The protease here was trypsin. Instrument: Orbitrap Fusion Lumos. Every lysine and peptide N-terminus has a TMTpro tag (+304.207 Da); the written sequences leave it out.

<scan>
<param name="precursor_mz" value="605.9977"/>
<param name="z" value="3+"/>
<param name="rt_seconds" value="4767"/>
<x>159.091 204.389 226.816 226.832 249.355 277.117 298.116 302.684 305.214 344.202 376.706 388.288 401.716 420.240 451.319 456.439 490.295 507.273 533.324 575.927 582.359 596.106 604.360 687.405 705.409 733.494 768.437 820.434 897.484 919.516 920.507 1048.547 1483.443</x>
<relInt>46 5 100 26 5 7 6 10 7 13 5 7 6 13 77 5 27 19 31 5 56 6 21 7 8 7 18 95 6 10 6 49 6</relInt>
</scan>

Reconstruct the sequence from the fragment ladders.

The precursor appears at m/z 605.9977 with charge 3+; its neutral mass is 1814.971 Da.

Reading the y ions from the C-terminus, with water plus a proton (19.018) as the start:
y1 451.319: +432.301 = K(+304.21)
y2 582.359: +131.040 = M
y3 768.437: +186.078 = W
y4 897.484: +129.047 = E
Subtract the last y ion from the whole peptide (MH+): 918.49 = a stretch of undetermined residues

b series (read from the N-terminus; start 1.007, a proton):
b1 420.240: +419.233 = D with the terminal +304.21
b2 533.324: +113.084 = L/I
b3 604.360: +71.036 = A
b4 705.409: +101.049 = T
b5 820.434: +115.025 = possibly D
b7 1048.547: +228.113 = maybe D + L/I, or E + V, or M + P; order not shown
Between the last b ion and the whole peptide (MH+ - H2O): 749.42 = a stretch of undetermined residues

b 820.434 plus y 897.484 differs from the neutral mass plus two protons by 99.07 = V

Result: DLAT<gap 115.025>VEWMK, incomplete where a mass is shown. L stands for leucine or isoleucine, which have the same mass.

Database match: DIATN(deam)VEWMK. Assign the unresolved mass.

N(deam) accounts for the 115.025 gap (calc. 115.027).
Peptide mass: 1814.973 Da (calculated).

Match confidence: confident
Fragment ions: 820.434 = b5; 451.319 = y1; 582.359 = y2; 1048.547 = b7; 159.091 = immonium W; 533.324 = b2; 604.360 = b3; 768.437 = y3; 420.240 = b1; 705.409 = b4; 305.214 = intact tag; 687.405 = b4-H2O; 897.484 = y4